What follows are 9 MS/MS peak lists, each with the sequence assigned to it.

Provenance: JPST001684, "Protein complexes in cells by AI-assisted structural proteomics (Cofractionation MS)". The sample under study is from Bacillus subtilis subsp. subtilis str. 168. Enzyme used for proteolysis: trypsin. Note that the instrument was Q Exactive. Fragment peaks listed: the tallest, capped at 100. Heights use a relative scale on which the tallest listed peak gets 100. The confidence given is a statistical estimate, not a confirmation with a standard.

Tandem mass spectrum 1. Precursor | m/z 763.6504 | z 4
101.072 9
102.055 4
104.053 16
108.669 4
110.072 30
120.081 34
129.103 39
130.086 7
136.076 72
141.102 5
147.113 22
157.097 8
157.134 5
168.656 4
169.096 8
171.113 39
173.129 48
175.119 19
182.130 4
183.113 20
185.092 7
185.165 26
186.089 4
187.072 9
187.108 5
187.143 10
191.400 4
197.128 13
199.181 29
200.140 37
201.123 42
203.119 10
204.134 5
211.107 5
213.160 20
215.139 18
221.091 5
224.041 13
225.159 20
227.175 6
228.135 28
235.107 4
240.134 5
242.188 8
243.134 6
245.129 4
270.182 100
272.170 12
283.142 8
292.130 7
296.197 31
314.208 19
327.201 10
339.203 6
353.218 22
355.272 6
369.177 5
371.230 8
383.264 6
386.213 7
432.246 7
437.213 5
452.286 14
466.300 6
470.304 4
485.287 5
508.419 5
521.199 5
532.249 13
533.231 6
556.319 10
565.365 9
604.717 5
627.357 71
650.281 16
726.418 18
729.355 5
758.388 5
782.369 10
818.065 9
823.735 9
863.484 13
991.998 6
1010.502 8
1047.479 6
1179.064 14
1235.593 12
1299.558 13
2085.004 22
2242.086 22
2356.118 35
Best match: IGVLTVLNGTTDEETAKDIAM(ox)HVAAVNPR
ID confidence: 99%
Molecular formula: C130H219N37O45S; Monoisotopic mass: 3050.5706 Da; Matched intensity: 38%; Residues the ladder does not order: I1-G2, T5-V6, G9-T11, D12-M21
Annotation: y1+ 175.119, y2+ 272.170, y3+ 386.213, y4+ 485.287, y5+ 556.319, y6+ 627.357, y7+ 726.418, y8+ 863.484, y8++ 432.246, y18++ 991.998, y21+ 2242.086, y22+ 2356.118, y23+++ 823.735, b2+ 171.113, b3+ 270.182, b4+ 383.264, b5-H2O+ 466.300, b6-H2O+ 565.365, a3+ 242.188, a4+ 355.272, internal VLT-H2O 296.197, internal VLT 314.208, internal VLN 327.201, internal GVLT 371.230, E immonium 102.055, M immonium 104.053, H immonium 110.072

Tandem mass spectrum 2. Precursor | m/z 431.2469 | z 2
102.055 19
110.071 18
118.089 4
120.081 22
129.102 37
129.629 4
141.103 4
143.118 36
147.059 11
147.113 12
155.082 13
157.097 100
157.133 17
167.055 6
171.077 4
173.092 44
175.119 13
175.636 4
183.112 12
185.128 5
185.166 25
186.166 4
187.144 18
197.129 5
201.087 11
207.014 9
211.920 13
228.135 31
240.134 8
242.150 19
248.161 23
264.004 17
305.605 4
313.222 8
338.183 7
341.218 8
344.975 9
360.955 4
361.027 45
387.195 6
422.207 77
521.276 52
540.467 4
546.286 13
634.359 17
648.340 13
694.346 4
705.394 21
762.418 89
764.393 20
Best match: VGALVC[+71.0371]TK
ID confidence: 90%
Annotation: y1+ 147.113, y2+ 248.161, y3+ 422.207, y4+ 521.276, y5+ 634.359, y6+ 705.394, y7+ 762.418, b2+ 157.097, b3+ 228.135, b4+ 341.218, a2+ 129.102, a4+ 313.222, internal AL-CO 157.133, internal AL 185.128, internal GAL 242.150

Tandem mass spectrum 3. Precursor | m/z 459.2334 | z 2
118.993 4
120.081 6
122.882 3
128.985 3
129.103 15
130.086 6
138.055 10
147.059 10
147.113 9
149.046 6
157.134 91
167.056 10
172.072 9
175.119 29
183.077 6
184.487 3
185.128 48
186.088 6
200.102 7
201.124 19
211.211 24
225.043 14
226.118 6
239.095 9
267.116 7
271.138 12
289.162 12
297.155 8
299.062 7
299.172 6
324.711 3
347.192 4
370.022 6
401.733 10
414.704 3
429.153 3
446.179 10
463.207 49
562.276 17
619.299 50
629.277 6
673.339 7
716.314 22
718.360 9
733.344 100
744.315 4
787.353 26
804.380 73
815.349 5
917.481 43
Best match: IANGVC[+71.0371]NR
ID confidence: 90%
Annotation: y1+ 175.119, y2+ 289.162, y3+ 463.207, y4+ 562.276, y5+ 619.299, y6+ 733.344, y7+ 804.380, b2+ 185.128, b3+ 299.172, y3-NH3+ 446.179, y6-NH3+ 716.314, y7-NH3+ 787.353, a2+ 157.134, internal NG 172.072, internal AN 186.088, internal NGV 271.138

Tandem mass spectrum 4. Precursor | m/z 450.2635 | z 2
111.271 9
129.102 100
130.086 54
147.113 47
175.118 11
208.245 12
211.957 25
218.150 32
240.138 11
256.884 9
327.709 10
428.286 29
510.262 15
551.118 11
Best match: KEDVPLAK
ID confidence: 90%
Molecular formula: C40H70N10O13; Monoisotopic mass: 898.5124 Da; Matched intensity: 73%; Residues the ladder does not order: K1-V4, P5-L6
Annotation: y1+ 147.113, y2+ 218.150, y4+ 428.286, y1-H2O+ 129.102, y1-NH3+ 130.086, b2-H2O+ 240.138

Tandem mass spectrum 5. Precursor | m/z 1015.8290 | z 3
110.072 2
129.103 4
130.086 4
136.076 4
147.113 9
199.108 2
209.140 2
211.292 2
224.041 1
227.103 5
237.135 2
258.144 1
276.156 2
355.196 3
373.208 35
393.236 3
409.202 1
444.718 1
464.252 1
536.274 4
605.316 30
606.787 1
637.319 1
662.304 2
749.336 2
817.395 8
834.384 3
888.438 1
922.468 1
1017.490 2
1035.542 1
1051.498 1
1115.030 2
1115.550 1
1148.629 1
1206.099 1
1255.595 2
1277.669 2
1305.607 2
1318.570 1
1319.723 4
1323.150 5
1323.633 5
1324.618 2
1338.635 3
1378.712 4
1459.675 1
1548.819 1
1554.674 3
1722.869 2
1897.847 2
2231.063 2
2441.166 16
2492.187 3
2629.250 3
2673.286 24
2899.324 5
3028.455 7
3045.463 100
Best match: HVRPDPDAYGSQC[+71.0371]GLTEILRETYPEK
ID confidence: 90%
Annotation: y1+ 147.113, y2+ 276.156, y3+ 373.208, y4+ 536.274, y5+ 637.319, y7+ 922.468, y8+ 1035.542, y9+ 1148.629, y10+ 1277.669, y11+ 1378.712, y13+ 1548.819, y14+ 1722.869, y19++ 1115.030, y21+ 2441.166, b2+ 237.135, b3+ 393.236, b5+ 605.316, b7+ 817.395, b7++ 409.202, b8+ 888.438, b8++ 444.718, b9+ 1051.498, b12++ 662.304, b13++ 749.336, b14+ 1554.674, b15++ 834.384, b17+ 1897.847, b22++ 1255.595, b23+ 2673.286, b25+ 2899.324, y1-H2O+ 129.103, y1-NH3+ 130.086, y2-H2O+ 258.144, y3-H2O+ 355.196, b12-H2O+ 1305.607, b22-H2O+ 2492.187, a2+ 209.140, precursor+ 3045.463, internal PE-CO 199.108, internal PE 227.103, H immonium 110.072, Y immonium 136.076

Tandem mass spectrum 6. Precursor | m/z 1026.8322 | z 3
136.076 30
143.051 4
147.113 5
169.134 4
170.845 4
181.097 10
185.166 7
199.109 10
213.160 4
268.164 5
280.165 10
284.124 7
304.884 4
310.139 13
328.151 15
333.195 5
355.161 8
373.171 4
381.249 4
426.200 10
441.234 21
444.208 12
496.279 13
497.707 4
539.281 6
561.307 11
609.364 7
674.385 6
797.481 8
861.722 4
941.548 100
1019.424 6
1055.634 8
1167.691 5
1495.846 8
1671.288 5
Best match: ETAAAIEEGM(ox)SGEEYPTELIPAVIDIWK
ID confidence: 90%
Molecular formula: C137H212N30O48S; Monoisotopic mass: 3077.4791 Da; Matched intensity: 84%; Residues the ladder does not order: E1-A4, I6-M10, S11-E18, P21-V23, D25-I26
Annotation: y1+ 147.113, y2+ 333.195, y4+ 561.307, y5+ 674.385, y8+ 941.548, y10+ 1167.691, b4+ 373.171, b5+ 444.208, b10+ 1019.424, b3-H2O+ 284.124, b4-H2O+ 355.161, b5-H2O+ 426.200, b6-H2O+ 539.281, internal PT-H2O 181.097, internal VI-CO 185.166, internal PT 199.109, internal VI 213.160, internal PAV 268.164, internal PTE-H2O 310.139, internal PTE 328.151, internal IPAV 381.249, internal PTEL 441.234, internal PAVID 496.279, internal PAVIDI 609.364, Y immonium 136.076

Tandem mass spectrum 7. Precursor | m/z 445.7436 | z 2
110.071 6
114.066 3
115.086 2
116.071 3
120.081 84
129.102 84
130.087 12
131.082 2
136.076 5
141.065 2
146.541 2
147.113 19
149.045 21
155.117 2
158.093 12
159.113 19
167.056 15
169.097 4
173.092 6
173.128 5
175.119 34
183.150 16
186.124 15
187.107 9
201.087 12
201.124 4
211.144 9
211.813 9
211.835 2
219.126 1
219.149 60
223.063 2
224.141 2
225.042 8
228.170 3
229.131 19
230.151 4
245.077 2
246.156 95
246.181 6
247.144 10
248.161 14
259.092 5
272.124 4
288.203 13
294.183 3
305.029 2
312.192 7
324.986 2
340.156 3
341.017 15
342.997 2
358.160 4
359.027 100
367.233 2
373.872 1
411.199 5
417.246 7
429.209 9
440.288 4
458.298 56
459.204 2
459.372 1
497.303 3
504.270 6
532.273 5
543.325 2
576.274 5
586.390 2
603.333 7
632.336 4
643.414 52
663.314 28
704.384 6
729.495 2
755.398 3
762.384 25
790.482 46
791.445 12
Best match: KVMDEIR
ID confidence: 90%
Molecular formula: C37H67N11O12S; Monoisotopic mass: 889.4691 Da; Matched intensity: 12%; Residues the ladder does not order: none
Annotation: y1+ 175.119, y2+ 288.203, y3+ 417.246, y4+ 532.273, y5+ 663.314, y6+ 762.384, b2+ 228.170, y1-NH3+ 158.093, b2-NH3+ 211.144

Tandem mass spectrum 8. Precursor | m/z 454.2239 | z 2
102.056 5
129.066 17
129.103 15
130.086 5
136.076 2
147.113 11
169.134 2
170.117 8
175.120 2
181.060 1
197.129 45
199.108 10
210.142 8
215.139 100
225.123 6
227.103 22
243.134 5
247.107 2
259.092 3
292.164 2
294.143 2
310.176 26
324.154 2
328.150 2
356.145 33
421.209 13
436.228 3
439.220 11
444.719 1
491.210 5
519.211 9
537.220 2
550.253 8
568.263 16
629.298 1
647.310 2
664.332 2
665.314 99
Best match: EIPEEYK
ID confidence: 99%
Molecular formula: C41H62N8O15; Monoisotopic mass: 906.4335 Da; Matched intensity: 80%; Residues the ladder does not order: E1-I2
Annotation: y1+ 147.113, y2+ 310.176, y3+ 439.220, y4+ 568.263, y5+ 665.314, b2+ 243.134, y1-H2O+ 129.103, y1-NH3+ 130.086, y2-H2O+ 292.164, y3-H2O+ 421.209, y4-H2O+ 550.253, y5-H2O+ 647.310, y5-H2O++ 324.154, b2-H2O+ 225.123, a1+ 102.056, a2+ 215.139, internal PE-CO 199.108, internal PE 227.103, internal EE 259.092, internal PEE 356.145, internal PEEY 519.211, Y immonium 136.076

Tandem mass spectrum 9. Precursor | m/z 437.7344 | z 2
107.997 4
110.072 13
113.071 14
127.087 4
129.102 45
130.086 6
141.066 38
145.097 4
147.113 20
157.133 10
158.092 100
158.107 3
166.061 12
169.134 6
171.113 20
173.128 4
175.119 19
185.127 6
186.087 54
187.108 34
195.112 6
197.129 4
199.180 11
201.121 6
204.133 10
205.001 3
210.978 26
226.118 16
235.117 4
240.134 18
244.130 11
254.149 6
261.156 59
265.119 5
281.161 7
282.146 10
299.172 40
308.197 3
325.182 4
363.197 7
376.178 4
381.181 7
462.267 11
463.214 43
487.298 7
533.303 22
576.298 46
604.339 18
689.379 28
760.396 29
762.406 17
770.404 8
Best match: NALISDNK
ID confidence: 99%
Molecular formula: C36H63N11O14; Monoisotopic mass: 873.4556 Da; Matched intensity: 53%; Residues the ladder does not order: N1-A2, S5-D6
Annotation: y1+ 147.113, y2+ 261.156, y4+ 463.214, y5+ 576.298, y6+ 689.379, b2+ 186.087, b3+ 299.172, y1-H2O+ 129.102, y1-NH3+ 130.086, y2-NH3+ 244.130, b3-H2O+ 281.161, b3-NH3+ 282.146, a2+ 158.092, internal AL-CO 157.133, internal AL 185.127